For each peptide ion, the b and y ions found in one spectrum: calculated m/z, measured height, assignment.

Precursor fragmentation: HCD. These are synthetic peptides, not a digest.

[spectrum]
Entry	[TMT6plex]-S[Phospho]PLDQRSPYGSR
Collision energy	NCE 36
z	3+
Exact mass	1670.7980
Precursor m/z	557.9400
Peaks
• moz 175.119 | height 15 | id y1
• moz 262.151 | height 1 | id y2
• moz 290.148 | height 4 | id y5 2+
• moz 319.172 | height 5 | id y3
• moz 333.664 | height 1 | id y6 2+
• moz 397.169 | height 13 | id b1
• moz 411.714 | height 2 | id y7 2+
• moz 475.744 | height 100 | id y8 2+
• moz 482.236 | height 4 | id y4
• moz 533.257 | height 3 | id y9 2+
• moz 579.289 | height 16 | id y5
• moz 607.305 | height 3 | id b3
• moz 638.326 | height 9 | id y11 2+
• moz 666.321 | height 13 | id y6
• moz 722.332 | height 8 | id b4

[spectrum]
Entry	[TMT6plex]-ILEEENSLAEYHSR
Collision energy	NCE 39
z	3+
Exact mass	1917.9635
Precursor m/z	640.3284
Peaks
• moz 175.119 | height 18 | id y1
• moz 200.109 | height 7 | id y3 2+
• moz 262.151 | height 22 | id y2
• moz 281.640 | height 7 | id y4 2+
• moz 343.254 | height 34 | id b1
• moz 346.162 | height 3 | id y5 2+
• moz 381.680 | height 9 | id y6 2+
• moz 399.210 | height 24 | id y3
• moz 438.222 | height 2 | id y7 2+
• moz 456.338 | height 47 | id b2
• moz 481.738 | height 1 | id y8 2+
• moz 562.273 | height 50 | id y4
• moz 585.381 | height 68 | id b3
• moz 691.316 | height 45 | id y5
• moz 714.424 | height 69 | id b4
• moz 762.353 | height 100 | id y6
• moz 843.466 | height 54 | id b5
• moz 875.437 | height 22 | id y7
• moz 957.509 | height 20 | id b6
• moz 962.469 | height 14 | id y8
• moz 1044.541 | height 16 | id b7
• moz 1076.512 | height 6 | id y9
• moz 1205.555 | height 1 | id y10

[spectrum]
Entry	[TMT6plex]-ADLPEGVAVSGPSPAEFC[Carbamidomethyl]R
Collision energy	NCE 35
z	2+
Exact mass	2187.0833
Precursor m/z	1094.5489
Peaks
• moz 175.119 | height 8 | id y1
• moz 301.207 | height 9 | id b1
• moz 335.150 | height 2 | id y2
• moz 416.234 | height 100 | id b2
• moz 482.218 | height 10 | id y3
• moz 529.318 | height 30 | id b3
• moz 611.261 | height 2 | id y4
• moz 626.371 | height 4 | id b4
• moz 755.414 | height 9 | id b5
• moz 779.350 | height 6 | id y6
• moz 812.435 | height 11 | id b6
• moz 911.504 | height 10 | id b7
• moz 963.435 | height 6 | id y8
• moz 982.541 | height 12 | id b8
• moz 1020.457 | height 9 | id y9
• moz 1081.609 | height 8 | id b9
• moz 1107.489 | height 12 | id y10
• moz 1168.641 | height 3 | id b10
• moz 1206.557 | height 6 | id y11
• moz 1225.663 | height 2 | id b11
• moz 1277.594 | height 12 | id y12
• moz 1376.663 | height 2 | id y13
• moz 1409.747 | height 1 | id b13
• moz 1433.684 | height 12 | id y14
• moz 1562.727 | height 3 | id y15
• moz 1659.780 | height 26 | id y16
• moz 1772.864 | height 11 | id y17
• moz 1887.891 | height 3 | id y18

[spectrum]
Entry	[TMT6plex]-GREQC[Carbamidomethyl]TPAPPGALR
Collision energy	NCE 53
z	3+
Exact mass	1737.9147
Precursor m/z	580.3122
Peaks
• moz 175.119 | height 100 | id y1
• moz 222.150 | height 17 | id b2 2+
• moz 257.161 | height 10 | id y5 2+
• moz 286.671 | height 13 | id b3 2+
• moz 287.192 | height 10 | id b1
• moz 288.203 | height 5 | id y2
• moz 305.687 | height 5 | id y6 2+
• moz 350.701 | height 12 | id b4 2+
• moz 359.240 | height 3 | id y3
• moz 416.262 | height 20 | id y4
• moz 430.716 | height 11 | id b5 2+
• moz 440.256 | height 2 | id y9 2+
• moz 443.293 | height 5 | id b2
• moz 481.240 | height 18 | id b6 2+
• moz 513.314 | height 51 | id y5
• moz 529.766 | height 7 | id b7 2+
• moz 565.285 | height 14 | id b8 2+
• moz 572.335 | height 29 | id b3
• moz 610.367 | height 30 | id y6
• moz 681.404 | height 7 | id y7
• moz 700.394 | height 4 | id b4
• moz 778.457 | height 11 | id y8

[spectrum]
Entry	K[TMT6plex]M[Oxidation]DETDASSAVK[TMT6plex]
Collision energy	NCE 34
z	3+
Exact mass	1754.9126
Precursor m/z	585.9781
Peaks
• moz 253.154 | height 3 | id b2 2+
• moz 310.667 | height 15 | id b3 2+
• moz 375.189 | height 13 | id b4 2+
• moz 376.276 | height 79 | id y1
• moz 425.713 | height 10 | id b5 2+
• moz 475.344 | height 100 | id y2
• moz 483.226 | height 16 | id b6 2+
• moz 505.301 | height 27 | id b2
• moz 518.745 | height 25 | id b7 2+
• moz 546.381 | height 53 | id y3
• moz 562.261 | height 5 | id b8 2+
• moz 620.328 | height 13 | id b3
• moz 633.413 | height 53 | id y4
• moz 720.445 | height 43 | id y5
• moz 749.370 | height 12 | id b4
• moz 791.482 | height 8 | id y6
• moz 850.418 | height 6 | id b5
• moz 906.509 | height 7 | id y7
• moz 965.445 | height 7 | id b6
• moz 1007.557 | height 3 | id y8
• moz 1036.482 | height 4 | id b7

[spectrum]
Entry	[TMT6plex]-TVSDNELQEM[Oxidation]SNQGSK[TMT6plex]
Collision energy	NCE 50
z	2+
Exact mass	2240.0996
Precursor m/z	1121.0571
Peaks
• moz 331.218 | height 100 | id b1
• moz 376.276 | height 33 | id y1
• moz 430.286 | height 37 | id b2
• moz 463.308 | height 18 | id y2
• moz 517.318 | height 21 | id b3
• moz 520.329 | height 19 | id y3
• moz 632.345 | height 77 | id b4
• moz 648.388 | height 6 | id y4
• moz 746.388 | height 34 | id b5
• moz 762.431 | height 10 | id y5
• moz 849.463 | height 5 | id y6
• moz 875.431 | height 27 | id b6
• moz 988.515 | height 6 | id b7
• moz 1116.573 | height 4 | id b8

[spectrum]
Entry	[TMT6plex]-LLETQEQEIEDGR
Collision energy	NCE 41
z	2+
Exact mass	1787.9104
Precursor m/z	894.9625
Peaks
• moz 175.119 | height 16 | id y1
• moz 232.140 | height 100 | id y2
• moz 343.254 | height 47 | id b1
• moz 347.167 | height 13 | id y3
• moz 456.338 | height 22 | id b2
• moz 476.210 | height 4 | id y4
• moz 585.381 | height 28 | id b3
• moz 589.294 | height 9 | id y5
• moz 686.429 | height 11 | id b4
• moz 718.337 | height 3 | id y6
• moz 814.487 | height 11 | id b5
• moz 846.395 | height 6 | id y7
• moz 943.530 | height 10 | id b6
• moz 975.438 | height 2 | id y8
• moz 1071.588 | height 3 | id b7
• moz 1103.496 | height 1 | id y9
• moz 1200.631 | height 3 | id b8
• moz 1204.544 | height 4 | id y10
• moz 1333.587 | height 2 | id y11
• moz 1446.671 | height 2 | id y12

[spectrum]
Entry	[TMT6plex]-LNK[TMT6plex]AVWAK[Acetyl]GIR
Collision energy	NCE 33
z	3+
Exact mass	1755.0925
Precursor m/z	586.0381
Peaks
• moz 492.834 | height 1 | id b5 2+
• moz 585.874 | height 2 | id b6 2+
• moz 586.367 | height 100 | id y5
• moz 734.956 | height 1 | id b9 2+

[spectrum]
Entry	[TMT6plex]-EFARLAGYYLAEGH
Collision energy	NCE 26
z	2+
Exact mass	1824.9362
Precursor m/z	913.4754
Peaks
• moz 156.077 | height 100 | id y1
• moz 213.098 | height 73 | id y2
• moz 342.141 | height 35 | id y3
• moz 359.213 | height 14 | id b1
• moz 413.178 | height 38 | id y4
• moz 506.281 | height 4 | id b2
• moz 526.262 | height 18 | id y5
• moz 650.848 | height 6 | id b9 2+
• moz 689.325 | height 17 | id y6
• moz 707.390 | height 16 | id b10 2+
• moz 733.419 | height 9 | id b4
• moz 734.373 | height 10 | id y13 2+
• moz 742.909 | height 28 | id b11 2+
• moz 807.430 | height 97 | id b12 2+
• moz 835.941 | height 83 | id b13 2+
• moz 846.503 | height 4 | id b5
• moz 909.410 | height 13 | id y8
• moz 917.541 | height 15 | id b6
• moz 974.562 | height 8 | id b7
• moz 1093.531 | height 6 | id y10
• moz 1137.625 | height 13 | id b8
• moz 1300.689 | height 9 | id b9
• moz 1413.773 | height 13 | id b10
• moz 1467.738 | height 5 | id y13
• moz 1484.810 | height 21 | id b11
• moz 1613.853 | height 22 | id b12
• moz 1670.874 | height 32 | id b13

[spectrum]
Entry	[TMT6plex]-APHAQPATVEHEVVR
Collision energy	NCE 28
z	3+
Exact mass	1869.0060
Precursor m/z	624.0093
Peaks
• moz 175.119 | height 12 | id y1
• moz 268.163 | height 20 | id b3 2+
• moz 303.682 | height 14 | id b4 2+
• moz 367.711 | height 100 | id b5 2+
• moz 451.756 | height 12 | id b7 2+
• moz 484.762 | height 8 | id y8 2+
• moz 502.280 | height 12 | id b8 2+
• moz 535.319 | height 12 | id b3
• moz 568.807 | height 70 | id y10 2+
• moz 606.356 | height 26 | id b4
• moz 616.335 | height 10 | id b10 2+
• moz 639.357 | height 8 | id y5
• moz 668.354 | height 6 | id y12 2+
• moz 684.865 | height 4 | id b11 2+
• moz 734.415 | height 30 | id b5
• moz 749.386 | height 4 | id b12 2+
• moz 768.400 | height 12 | id y6
• moz 785.410 | height 4 | id y14 2+
• moz 867.468 | height 8 | id y7
• moz 968.516 | height 10 | id y8
• moz 1039.553 | height 6 | id y9
• moz 1136.606 | height 40 | id y10

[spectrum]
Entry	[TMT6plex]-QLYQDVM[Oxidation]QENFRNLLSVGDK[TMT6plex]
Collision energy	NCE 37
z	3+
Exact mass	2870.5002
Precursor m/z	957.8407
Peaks
• moz 120.081 | height 2 | id imm. F
• moz 358.229 | height 66 | id b1
• moz 376.276 | height 100 | id y1
• moz 471.313 | height 37 | id b2
• moz 491.303 | height 5 | id y2
• moz 548.324 | height 27 | id y3
• moz 615.872 | height 3 | id y9 2+
• moz 634.376 | height 19 | id b3
• moz 647.393 | height 11 | id y4
• moz 689.406 | height 5 | id y10 2+
• moz 734.425 | height 29 | id y5
• moz 746.428 | height 15 | id y11 2+
• moz 762.435 | height 13 | id b4
• moz 810.949 | height 2 | id y12 2+
• moz 847.509 | height 15 | id y6
• moz 874.978 | height 5 | id y13 2+
• moz 877.462 | height 47 | id b5
• moz 960.593 | height 5 | id y7
• moz 976.530 | height 16 | id b6
• moz 998.030 | height 3 | id y15 2+
• moz 1074.636 | height 6 | id y8

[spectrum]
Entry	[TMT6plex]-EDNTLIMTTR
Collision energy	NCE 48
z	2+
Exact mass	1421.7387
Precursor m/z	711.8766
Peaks
• moz 175.119 | height 96 | id y1
• moz 276.167 | height 19 | id y2
• moz 311.173 | height 12 | id y5 2+
• moz 359.213 | height 36 | id b1
• moz 377.214 | height 14 | id y3
• moz 474.240 | height 73 | id b2
• moz 508.255 | height 13 | id y4
• moz 588.283 | height 60 | id b3
• moz 621.339 | height 8 | id y5
• moz 689.330 | height 100 | id b4
• moz 734.423 | height 4 | id y6
• moz 802.414 | height 48 | id b5
• moz 835.471 | height 4 | id y7
• moz 915.498 | height 13 | id b6
• moz 949.514 | height 12 | id y8
• moz 1064.541 | height 3 | id y9

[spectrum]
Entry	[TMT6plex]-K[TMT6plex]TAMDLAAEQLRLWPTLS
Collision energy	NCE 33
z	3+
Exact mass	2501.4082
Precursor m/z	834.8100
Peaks
• moz 219.134 | height 11 | id y2
• moz 344.742 | height 4 | id b2 2+
• moz 380.260 | height 9 | id b3 2+
• moz 417.234 | height 38 | id y4
• moz 445.780 | height 8 | id b4 2+
• moz 503.294 | height 100 | id b5 2+
• moz 559.836 | height 33 | id b6 2+
• moz 595.354 | height 43 | id b7 2+
• moz 603.314 | height 5 | id y5
• moz 630.873 | height 26 | id b8 2+
• moz 695.394 | height 21 | id b9 2+
• moz 759.424 | height 15 | id b10 2+
• moz 806.938 | height 6 | id y14 2+
• moz 815.966 | height 5 | id b11 2+
• moz 872.499 | height 5 | id y7
• moz 894.016 | height 16 | id b12 2+
• moz 950.558 | height 20 | id b13 2+
• moz 985.583 | height 6 | id y8
• moz 1005.580 | height 6 | id b5
• moz 1043.598 | height 67 | id b14 2+
• moz 1113.641 | height 6 | id y9
• moz 1142.648 | height 20 | id b16 2+
• moz 1242.684 | height 10 | id y10
• moz 1313.721 | height 14 | id y11
• moz 1384.758 | height 10 | id y12
• moz 1497.842 | height 5 | id y13

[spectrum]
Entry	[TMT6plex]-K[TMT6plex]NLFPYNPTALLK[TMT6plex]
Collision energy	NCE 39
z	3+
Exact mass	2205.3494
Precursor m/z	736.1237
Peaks
• moz 294.218 | height 2 | id b1 2+
• moz 337.244 | height 4 | id y4 2+
• moz 351.239 | height 15 | id b2 2+
• moz 376.276 | height 41 | id y1
• moz 407.781 | height 54 | id b3 2+
• moz 436.294 | height 5 | id y6 2+
• moz 481.315 | height 100 | id b4 2+
• moz 489.360 | height 37 | id y2
• moz 529.842 | height 14 | id b5 2+
• moz 587.428 | height 5 | id b1
• moz 602.444 | height 23 | id y3
• moz 611.373 | height 21 | id b6 2+
• moz 668.395 | height 39 | id b7 2+
• moz 673.481 | height 25 | id y4
• moz 701.471 | height 8 | id b2
• moz 716.921 | height 1 | id b8 2+
• moz 767.445 | height 3 | id b9 2+
• moz 774.529 | height 11 | id y5
• moz 802.964 | height 2 | id b10 2+
• moz 814.555 | height 11 | id b3
• moz 871.581 | height 29 | id y6
• moz 961.624 | height 16 | id b4
• moz 985.624 | height 5 | id y7
• moz 1148.688 | height 1 | id y8
• moz 1221.740 | height 2 | id b6
• moz 1245.740 | height 4 | id y9
• moz 1335.782 | height 3 | id b7